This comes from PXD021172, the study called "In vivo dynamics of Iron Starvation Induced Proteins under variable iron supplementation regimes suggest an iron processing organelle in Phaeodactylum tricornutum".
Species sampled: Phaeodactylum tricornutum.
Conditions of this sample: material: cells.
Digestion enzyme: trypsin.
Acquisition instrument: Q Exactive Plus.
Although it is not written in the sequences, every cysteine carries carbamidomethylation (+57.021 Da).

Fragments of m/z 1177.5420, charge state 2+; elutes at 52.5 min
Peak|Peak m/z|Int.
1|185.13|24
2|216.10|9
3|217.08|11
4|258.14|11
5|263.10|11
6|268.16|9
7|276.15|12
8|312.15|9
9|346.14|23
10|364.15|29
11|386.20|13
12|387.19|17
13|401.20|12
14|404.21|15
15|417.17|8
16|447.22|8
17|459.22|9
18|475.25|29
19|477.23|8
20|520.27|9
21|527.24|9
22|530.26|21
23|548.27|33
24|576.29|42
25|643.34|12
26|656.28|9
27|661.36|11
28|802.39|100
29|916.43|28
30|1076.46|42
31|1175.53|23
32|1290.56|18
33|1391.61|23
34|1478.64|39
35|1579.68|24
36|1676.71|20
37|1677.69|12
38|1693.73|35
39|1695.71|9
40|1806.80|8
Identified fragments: 276.15 = y2, 404.21 = y3, 475.25 = y4, 576.29 = y5, 802.39 = y7, 916.43 = y8, 1076.46 = y9, 1175.53 = y10, 1290.56 = y11, 1391.61 = y12, 1478.64 = y13, 1579.68 = y14, 1693.73 = y15, 1806.80 = y16, 185.13 = b2, 447.22 = b4, 548.27 = b5, 661.36 = b6, 258.14 = y2-H2O, 386.20 = y3-H2O, 387.19 = y3-NH3, 1676.71 = y15-NH3, 530.26 = b5-H2O, 643.34 = b6-H2O, 520.27 = a5, 216.10 = NT internal, 217.08 = DT internal, 263.10 = FD internal, 346.14 = FDT-H2O internal, 364.15 = FDT internal, 477.23 = IFDT internal, 527.24 = PETAQ internal, 656.28 = PETAQE internal
Suggested sequence: AIFDTLNTSTDVCNPETAQEK
Assignment confidence: very high, 99%
Mods: only the fixed ones
Cleavages seen: 16 of 20
Organism: Phaeodactylum tricornutum